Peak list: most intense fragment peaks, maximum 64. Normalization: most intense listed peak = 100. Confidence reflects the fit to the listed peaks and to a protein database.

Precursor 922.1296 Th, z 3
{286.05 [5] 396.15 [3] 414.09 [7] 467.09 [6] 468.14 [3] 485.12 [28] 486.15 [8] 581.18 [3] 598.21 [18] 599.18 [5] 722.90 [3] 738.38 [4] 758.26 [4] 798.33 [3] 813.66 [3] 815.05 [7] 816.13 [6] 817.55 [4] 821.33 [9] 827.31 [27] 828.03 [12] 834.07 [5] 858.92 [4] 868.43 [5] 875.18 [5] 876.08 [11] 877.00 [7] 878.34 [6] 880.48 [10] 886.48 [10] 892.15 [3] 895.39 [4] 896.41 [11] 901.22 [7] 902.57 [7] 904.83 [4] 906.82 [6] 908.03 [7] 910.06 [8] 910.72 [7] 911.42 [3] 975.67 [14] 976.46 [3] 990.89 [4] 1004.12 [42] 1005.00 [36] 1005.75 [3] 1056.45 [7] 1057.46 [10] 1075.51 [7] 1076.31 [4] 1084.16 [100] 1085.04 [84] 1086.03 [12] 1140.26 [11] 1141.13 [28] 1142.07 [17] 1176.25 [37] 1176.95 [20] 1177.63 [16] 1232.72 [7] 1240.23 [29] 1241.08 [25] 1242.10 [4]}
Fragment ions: [(1232.72, "y11"), (975.67, "y17++"), (1004.12, "y18++"), (1084.16, "y19++"), (1140.26, "y20++"), (1176.25, "y21++"), (1240.23, "y22++"), (827.31, "y22+++"), (286.05, "b2"), (414.09, "b3"), (485.12, "b4"), (598.21, "b5"), (758.26, "b6"), (396.15, "b3-H2O"), (467.09, "b4-H2O"), (581.18, "b5-NH3"), (798.33, "b7-NH3"), (486.15, "b4 isotope"), (599.18, "b5 isotope")]
Peptide matches:
1. [Carbamidomethyl]-DLQAIC[Carbamidomethyl]GLSC[Carbamidomethyl]DELSSMVLELKGLR	30%
2. D[Carbamidomethyl]LQAIC[Carbamidomethyl]GLSC[Carbamidomethyl]DELSSMVLELKGLR	5%
The doubt is over which residue is modified.

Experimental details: Enzyme used for proteolysis: trypsin. The fragments were produced by CID. Fragments were measured at unit resolution, so match them within 0.5 m/z.